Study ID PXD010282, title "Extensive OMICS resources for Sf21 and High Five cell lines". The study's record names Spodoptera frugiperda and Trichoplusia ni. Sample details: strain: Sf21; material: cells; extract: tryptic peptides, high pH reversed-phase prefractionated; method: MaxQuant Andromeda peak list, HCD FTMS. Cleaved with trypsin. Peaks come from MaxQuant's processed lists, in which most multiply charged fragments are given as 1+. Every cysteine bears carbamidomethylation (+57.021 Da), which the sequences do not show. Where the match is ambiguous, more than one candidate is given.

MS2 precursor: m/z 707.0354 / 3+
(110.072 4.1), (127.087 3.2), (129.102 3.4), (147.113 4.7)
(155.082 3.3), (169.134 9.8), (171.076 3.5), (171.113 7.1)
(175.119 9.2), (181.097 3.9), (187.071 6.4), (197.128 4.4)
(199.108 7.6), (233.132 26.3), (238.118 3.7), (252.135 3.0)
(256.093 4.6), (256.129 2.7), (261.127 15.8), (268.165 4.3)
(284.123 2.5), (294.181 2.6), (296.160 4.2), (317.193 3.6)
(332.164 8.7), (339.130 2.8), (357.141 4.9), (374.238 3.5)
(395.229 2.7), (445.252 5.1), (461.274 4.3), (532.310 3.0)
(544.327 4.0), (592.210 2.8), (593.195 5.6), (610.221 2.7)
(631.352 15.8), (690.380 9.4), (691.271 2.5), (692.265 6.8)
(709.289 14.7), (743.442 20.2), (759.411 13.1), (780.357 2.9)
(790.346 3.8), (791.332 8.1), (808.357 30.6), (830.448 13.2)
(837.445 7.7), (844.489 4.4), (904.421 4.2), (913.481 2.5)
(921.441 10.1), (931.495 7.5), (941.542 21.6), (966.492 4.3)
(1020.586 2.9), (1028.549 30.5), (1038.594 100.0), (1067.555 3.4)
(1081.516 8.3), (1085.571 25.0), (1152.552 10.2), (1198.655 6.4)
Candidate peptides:
#1 QGHDGDVVILGPTAQSVQAAR [0.99]
Mods: none; Formula: C89H147N29O31; Error: +1.2 ppm; Backbone bonds with an ion: 13 of 20; Neutral mass: 2118.084 Da
Identified fragments:
ion	m/z
Imm-H	110.072
GP-CO internal	127.087
GP internal	155.082
LG internal	171.113
y1	175.119
PT-H2O internal	181.097
PT internal	199.108
GPT-H2O internal	238.118
GPT internal	256.129
LGP internal	268.165
y3	317.193
y4	445.252
b6-H2O	592.210
b6-NH3	593.195
b6	610.221
y6	631.352
b7-NH3	692.265
b7	709.289
y7	759.411
a8	780.357
b8-H2O	790.346
b8-NH3	791.332
b8	808.357
y8	830.448
b9-NH3	904.421
y9-H2O	913.481
b9	921.441
y9	931.495
y10	1028.549
y11-H2O	1067.555
y11	1085.571
y12	1198.655